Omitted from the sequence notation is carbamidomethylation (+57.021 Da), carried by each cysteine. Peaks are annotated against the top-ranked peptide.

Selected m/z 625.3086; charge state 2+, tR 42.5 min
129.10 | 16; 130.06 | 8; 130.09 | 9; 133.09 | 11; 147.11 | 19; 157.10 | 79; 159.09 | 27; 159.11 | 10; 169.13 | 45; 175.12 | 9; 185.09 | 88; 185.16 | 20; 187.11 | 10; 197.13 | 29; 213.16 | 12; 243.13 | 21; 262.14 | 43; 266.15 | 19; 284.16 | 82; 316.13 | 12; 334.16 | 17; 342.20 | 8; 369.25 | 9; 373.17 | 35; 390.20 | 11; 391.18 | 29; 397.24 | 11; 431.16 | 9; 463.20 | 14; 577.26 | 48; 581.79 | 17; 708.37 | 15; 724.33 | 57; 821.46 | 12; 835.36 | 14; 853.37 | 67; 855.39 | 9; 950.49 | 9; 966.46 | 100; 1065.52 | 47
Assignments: 147.11 y(1), 262.14 y(2), 391.18 y(3), 577.26 y(4), 724.33 y(5), 853.37 y(6), 966.46 y(7), 1065.52 y(8), 581.79 y(9)^2, 185.09 b(2), 284.16 b(3), 397.24 b(4), 129.10 y(1)-18, 130.09 y(1)-17, 373.17 y(3)-18, 835.36 y(6)-18, 266.15 b(3)-18, 157.10 a(2), 369.25 a(4), 169.13 int. PV-28, 185.16 int. VI-28, 197.13 int. PV, 213.16 int. VI, 243.13 int. IE, 316.13 int. WE, 334.16 int. FW, 342.20 int. VIE, 390.20 int. IEF, 431.16 int. WEN(deam), 463.20 int. EFW, 159.09 imm. W
Candidate: SPVIEFWEN(deam)K (confidence 0.99)
Mods: deamidation on N9
Calculated monoisotopic mass: 1248.6027 Da
Precursor error: -0.0 ppm
Explained intensity: 91%
Cleavages seen: 9 of 9
Species: Homo sapiens
Observed mass: 1248.603 Da
Order not fixed by the main ion series: none

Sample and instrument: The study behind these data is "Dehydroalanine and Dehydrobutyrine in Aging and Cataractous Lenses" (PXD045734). Sample species: Homo sapiens. Sample details: material: lens fiber cells; extract: urea-insoluble fraction. Digestion protease: trypsin. The peptide ions were fragmented by HCD; the mass spectrometer was Q Exactive.